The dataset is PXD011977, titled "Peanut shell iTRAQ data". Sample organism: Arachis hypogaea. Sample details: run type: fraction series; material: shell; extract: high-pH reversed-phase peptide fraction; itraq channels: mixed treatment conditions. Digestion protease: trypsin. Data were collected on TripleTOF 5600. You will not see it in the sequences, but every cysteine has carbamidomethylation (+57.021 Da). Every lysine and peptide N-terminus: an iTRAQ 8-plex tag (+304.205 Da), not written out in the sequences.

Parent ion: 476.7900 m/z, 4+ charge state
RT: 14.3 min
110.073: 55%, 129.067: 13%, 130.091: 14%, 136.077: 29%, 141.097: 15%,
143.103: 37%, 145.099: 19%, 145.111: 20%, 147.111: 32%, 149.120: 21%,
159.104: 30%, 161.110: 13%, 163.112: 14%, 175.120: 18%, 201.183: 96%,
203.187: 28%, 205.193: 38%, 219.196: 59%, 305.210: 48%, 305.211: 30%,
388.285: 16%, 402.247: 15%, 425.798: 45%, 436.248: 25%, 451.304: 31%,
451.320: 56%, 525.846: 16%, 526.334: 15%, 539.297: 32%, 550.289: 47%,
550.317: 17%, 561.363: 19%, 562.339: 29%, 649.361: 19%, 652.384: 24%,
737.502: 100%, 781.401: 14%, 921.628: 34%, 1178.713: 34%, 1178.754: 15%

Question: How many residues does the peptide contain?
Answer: Residues: 8.

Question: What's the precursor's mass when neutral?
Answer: 1903.131 Da; that is (m/z − 1.00728) times 4.

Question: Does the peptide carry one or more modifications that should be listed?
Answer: Modifications to report: none.

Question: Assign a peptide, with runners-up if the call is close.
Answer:
#1 KLAEQFQK [99%]

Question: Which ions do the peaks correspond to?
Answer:
* 737.50 = b1
* 451.32 = y1
* 425.80 = b2^2+
* 921.63 = b3
* 305.21 = whole tag
* 561.36 = y2-H2O
* 525.85 = b4^2+
* 1178.75 = b5

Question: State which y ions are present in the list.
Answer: y1.